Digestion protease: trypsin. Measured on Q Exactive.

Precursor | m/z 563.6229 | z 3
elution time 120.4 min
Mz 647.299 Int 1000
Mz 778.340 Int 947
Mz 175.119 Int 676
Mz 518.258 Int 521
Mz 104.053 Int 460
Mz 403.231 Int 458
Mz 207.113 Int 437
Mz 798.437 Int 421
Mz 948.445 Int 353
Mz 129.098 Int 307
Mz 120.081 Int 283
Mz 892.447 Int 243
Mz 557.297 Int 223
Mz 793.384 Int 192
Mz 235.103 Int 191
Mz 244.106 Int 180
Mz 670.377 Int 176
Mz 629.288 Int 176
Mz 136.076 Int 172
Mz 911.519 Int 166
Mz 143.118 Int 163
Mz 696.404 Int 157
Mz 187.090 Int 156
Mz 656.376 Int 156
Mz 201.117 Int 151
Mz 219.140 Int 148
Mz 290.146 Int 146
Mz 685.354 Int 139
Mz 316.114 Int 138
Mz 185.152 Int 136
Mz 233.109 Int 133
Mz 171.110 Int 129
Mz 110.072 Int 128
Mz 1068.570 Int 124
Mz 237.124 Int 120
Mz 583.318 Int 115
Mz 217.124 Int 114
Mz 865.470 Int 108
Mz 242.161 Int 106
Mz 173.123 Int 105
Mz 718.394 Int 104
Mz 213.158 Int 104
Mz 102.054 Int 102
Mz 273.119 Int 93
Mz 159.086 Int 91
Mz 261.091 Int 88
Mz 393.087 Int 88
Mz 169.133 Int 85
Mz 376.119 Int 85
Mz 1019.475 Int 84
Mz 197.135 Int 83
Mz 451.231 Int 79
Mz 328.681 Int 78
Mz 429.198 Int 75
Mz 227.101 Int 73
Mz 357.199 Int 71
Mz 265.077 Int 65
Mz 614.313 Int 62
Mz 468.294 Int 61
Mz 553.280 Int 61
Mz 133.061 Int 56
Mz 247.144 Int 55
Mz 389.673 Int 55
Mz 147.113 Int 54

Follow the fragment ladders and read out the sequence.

Precursor neutral mass is 1687.847 Da (m/z 563.6229, charge state 3+).

y-ion ladder, read starting at the C-terminus, from H2O plus a proton (19.018):
y1 175.119: +156.101 = R
y2 290.146: +115.027 = D
y3 403.231: +113.085 = L/I
y4 518.258: +115.027 = D
y5 647.299: +129.041 = E
y6 778.340: +131.041 = M
y8 948.445: +170.105 = a gap that fits A + V, or G + L/I (order open)
y9 1019.475: +71.030 = A
Last y -> MH+ (whole peptide): 669.38 = an unresolved gap

The b series goes from the N-terminus, and its starting value is a proton (1.007):
b(n) 557.297: +556.290 = an unresolved gap
b(n) 670.377: +113.080 = L/I
b(n) 798.437: +128.060 = a gap that fits Q, or A + G (order open)
b(n) 911.519: +113.082 = L/I

b 798.437 plus y 948.445 differs from the neutral mass plus two protons by 57.02 = G

Reading, N- to C-terminus: [556.290]LAGLMEDLDR (unresolved stretches are given as masses). L stands for leucine or isoleucine, which have the same mass.

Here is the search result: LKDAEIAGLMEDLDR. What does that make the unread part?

LKDAE accounts for the 556.290 gap (calc. 556.286).
Its calculated mass is 1687.845 Da, and the precursor gives 1687.847.

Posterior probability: 0.99
Peak labels: 175.119 [y1+], 290.146 [y2+], 403.231 [y3+], 518.258 [y4+], 647.299 [y5+], 778.340 [y6+], 389.673 [y6++], 948.445 [y8+], 1019.475 [y9+], 557.297 [b5+], 670.377 [b6+], 798.437 [b8+], 911.519 [b9+], 273.119 [y2-NH3+], 629.288 [y5-H2O+], 261.091 [int ME], 316.114 [int DAE], 376.119 [int MED], 429.198 [int DAEI], 102.054 [Imm-E], 104.053 [Imm-M]
Further peaks fit a co-eluting peptide: IC[Methylthio]DQISDAVLDAHLK [z=3] - 147.113 [y1+], 468.294 [y4+], 583.318 [y5+], 696.404 [y6+], 1068.570 [y10+]